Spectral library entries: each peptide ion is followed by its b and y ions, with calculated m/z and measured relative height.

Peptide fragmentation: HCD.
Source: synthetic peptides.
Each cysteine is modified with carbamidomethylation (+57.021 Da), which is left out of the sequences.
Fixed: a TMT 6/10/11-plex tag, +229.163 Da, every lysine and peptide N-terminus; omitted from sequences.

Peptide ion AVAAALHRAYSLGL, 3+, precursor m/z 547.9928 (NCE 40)
132.102 70 y(1)
189.123 50 y(2)
301.207 29 b(1)
400.276 37 b(2)
471.313 45 b(3)
510.319 39 b(8)^2
542.350 67 b(4)
545.838 36 b(9)^2
613.387 100 b(5)
627.369 39 b(10)^2
670.885 71 b(11)^2
671.385 50 y(13)^2
726.471 26 b(6)
755.938 22 b(13)^2
779.441 14 y(7)
916.500 18 y(8)

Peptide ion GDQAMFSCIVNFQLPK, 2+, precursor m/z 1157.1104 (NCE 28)
376.276 4 y(1)
402.219 17 b(2)
473.328 100 y(2)
530.277 5 b(3)
586.413 18 y(3)
601.314 7 b(4)
714.471 8 y(4)
732.355 11 b(5)
861.540 7 y(5)
879.423 11 b(6)
966.455 5 b(7)
975.582 12 y(6)
1074.651 6 y(7)
1126.486 5 b(8)
1187.735 2 y(8)
1239.570 6 b(9)
1338.638 7 b(10)
1347.766 2 y(9)
1452.681 3 b(11)
1581.866 2 y(11)
1599.750 2 b(12)
1727.808 3 b(13)
1840.892 5 b(14)

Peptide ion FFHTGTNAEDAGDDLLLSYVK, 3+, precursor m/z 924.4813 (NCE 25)
376.276 38 y(1)
475.344 40 y(2)
517.766 4 b(7)^2
524.307 1 b(2)
553.285 8 b(8)^2
617.806 15 b(9)^2
638.407 35 y(3)
661.366 6 b(3)
675.320 22 b(10)^2
710.838 17 b(11)^2
725.440 86 y(4)
739.349 10 b(12)^2
762.414 3 b(4)
796.863 17 b(13)^2
819.435 3 b(5)
838.524 61 y(5)
854.376 97 b(14)^2
910.918 100 b(15)^2
920.483 6 b(6)
951.608 26 y(6)
967.460 88 b(16)^2
1024.002 39 b(17)^2
1064.692 4 y(7)
1067.518 12 b(18)^2
1149.050 3 b(19)^2
1179.719 6 y(8)
1198.584 7 b(20)^2
1234.605 4 b(9)
1349.632 6 b(10)
1351.767 8 y(10)
1420.669 3 b(11)
1422.804 4 y(11)
1537.831 3 y(12)

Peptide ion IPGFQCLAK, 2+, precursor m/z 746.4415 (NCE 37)
343.254 95 b(1)
376.276 30 y(1)
440.307 2 b(2)
447.313 33 y(2)
497.328 4 b(3)
560.397 19 y(3)
575.318 28 y(8)^2
644.397 4 b(4)
720.428 28 y(4)
772.456 4 b(5)
848.486 11 y(5)
932.486 4 b(6)
995.555 8 y(6)
1045.570 3 b(7)
1052.576 9 y(7)
1116.607 2 b(8)
1149.629 100 y(8)

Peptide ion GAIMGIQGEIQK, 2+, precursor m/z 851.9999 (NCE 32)
287.192 25 b(1)
358.229 88 b(2)
376.276 75 y(1)
471.313 100 b(3)
504.334 62 y(2)
602.353 62 b(4)
617.418 50 y(3)
659.375 62 b(5)
746.461 12 y(4)
772.459 62 b(6)
803.482 62 y(5)
900.517 50 b(7)
931.541 62 y(6)
957.539 12 b(8)
1044.625 12 y(7)
1086.582 62 b(9)
1101.646 62 y(8)
1199.666 25 b(10)
1232.687 50 y(9)
1327.724 25 b(11)
1345.771 25 y(10)